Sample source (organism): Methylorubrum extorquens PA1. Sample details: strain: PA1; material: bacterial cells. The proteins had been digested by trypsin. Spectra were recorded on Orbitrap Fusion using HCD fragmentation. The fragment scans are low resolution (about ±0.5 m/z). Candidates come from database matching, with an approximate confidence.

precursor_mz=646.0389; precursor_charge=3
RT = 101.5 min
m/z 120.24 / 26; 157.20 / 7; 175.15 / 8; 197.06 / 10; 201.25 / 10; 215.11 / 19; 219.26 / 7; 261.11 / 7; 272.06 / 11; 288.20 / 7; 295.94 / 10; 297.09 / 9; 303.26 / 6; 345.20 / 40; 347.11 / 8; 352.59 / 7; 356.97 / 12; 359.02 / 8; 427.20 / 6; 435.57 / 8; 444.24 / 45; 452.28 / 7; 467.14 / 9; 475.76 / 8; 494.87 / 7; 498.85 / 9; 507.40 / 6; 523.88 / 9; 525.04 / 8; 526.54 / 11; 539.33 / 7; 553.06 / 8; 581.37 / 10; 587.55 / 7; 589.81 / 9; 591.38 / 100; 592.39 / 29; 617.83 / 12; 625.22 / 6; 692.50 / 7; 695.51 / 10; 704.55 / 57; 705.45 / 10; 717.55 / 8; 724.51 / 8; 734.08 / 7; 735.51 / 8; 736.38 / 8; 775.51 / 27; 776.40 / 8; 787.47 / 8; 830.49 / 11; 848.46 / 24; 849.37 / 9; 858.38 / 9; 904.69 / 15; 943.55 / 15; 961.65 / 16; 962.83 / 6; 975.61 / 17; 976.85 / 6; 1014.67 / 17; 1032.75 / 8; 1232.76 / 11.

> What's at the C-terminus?
R, arginine.

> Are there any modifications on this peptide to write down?
None.

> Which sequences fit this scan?
ELNIGHALIAEAIFVGLR (prob. 99%)

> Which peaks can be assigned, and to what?
120.24	imm(F)
157.20	y1-H2O
175.15	y1
215.11	a2
288.20	y2
345.20	y3
356.97	b3
427.20	y4-NH3
444.24	y4
452.28	b4-H2O
581.37	b11^2
591.38	y5
592.39	y5 isotope
704.55	y6
734.08	y14^2
735.51	b7
775.51	y7
776.40	y7 isotope
787.47	b15-H2O^2
830.49	b8-H2O
848.46	b8
849.37	b8 isotope
904.69	y8
943.55	b9-H2O
961.65	b9
962.83	b9 isotope
975.61	y9
1014.67	b10-H2O
1032.75	b10
1232.76	b12

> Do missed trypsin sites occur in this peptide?
Count: 0.